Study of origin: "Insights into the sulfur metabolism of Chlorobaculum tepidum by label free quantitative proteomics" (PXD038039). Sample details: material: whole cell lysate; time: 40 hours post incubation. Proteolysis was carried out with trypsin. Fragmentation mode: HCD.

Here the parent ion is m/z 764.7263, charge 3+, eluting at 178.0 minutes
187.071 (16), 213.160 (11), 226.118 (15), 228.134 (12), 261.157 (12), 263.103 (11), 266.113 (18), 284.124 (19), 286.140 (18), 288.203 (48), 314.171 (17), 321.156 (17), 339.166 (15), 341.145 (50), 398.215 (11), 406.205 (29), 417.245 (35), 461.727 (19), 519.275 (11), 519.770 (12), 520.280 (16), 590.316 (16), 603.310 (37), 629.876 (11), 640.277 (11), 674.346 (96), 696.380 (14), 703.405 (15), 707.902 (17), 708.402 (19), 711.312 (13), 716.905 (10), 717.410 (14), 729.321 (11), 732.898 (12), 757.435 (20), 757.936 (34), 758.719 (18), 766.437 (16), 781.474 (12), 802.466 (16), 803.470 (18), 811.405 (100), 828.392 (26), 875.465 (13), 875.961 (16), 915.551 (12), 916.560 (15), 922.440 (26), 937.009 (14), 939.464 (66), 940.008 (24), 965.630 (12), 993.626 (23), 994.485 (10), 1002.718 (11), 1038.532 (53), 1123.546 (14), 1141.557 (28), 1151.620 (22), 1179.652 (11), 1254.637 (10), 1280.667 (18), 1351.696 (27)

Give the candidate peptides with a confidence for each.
{"EGPMKDAVIAELVQHAADELR": "99%"}

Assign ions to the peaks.
y7 = 811.405, y6 = 674.346, y8 = 939.464, y9 = 1038.532, y2 = 288.203, y5 = 603.310, y3 = 417.245, y7(2+) = 406.205, b11 = 1141.557, y12 = 1351.696, b8 = 828.392, y8-NH3 = 922.440, y10 = 1151.620, b3 = 284.124, y8-NH3(2+) = 461.727, y11 = 1280.667, parent-H2O(3+) = 758.719, int(DAV) = 286.140, b3-H2O = 266.113, int(IAE) = 314.171, y16(2+) M+1 = 875.961, b2 = 187.071, b11-H2O = 1123.546, y16(2+) = 875.465, b7-H2O = 711.312, int(VQ) = 228.134, y9(2+) = 519.770, y13(2+) = 732.898, int(VI) = 213.160, b7 = 729.321, b6-H2O = 640.277, b12 = 1254.637

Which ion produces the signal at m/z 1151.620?
The ion y10 accounts for m/z 1151.620: the last 10 residues (LVQHAADELR), charge 1+.

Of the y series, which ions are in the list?
y2, y3, y5, y6, y7, y8, y9, y10, y11, y12, y13 and y16.

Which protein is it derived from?
Ferritin/DPS domain-containing protein (CT1328, Q8KCT3), residues 42 to 62.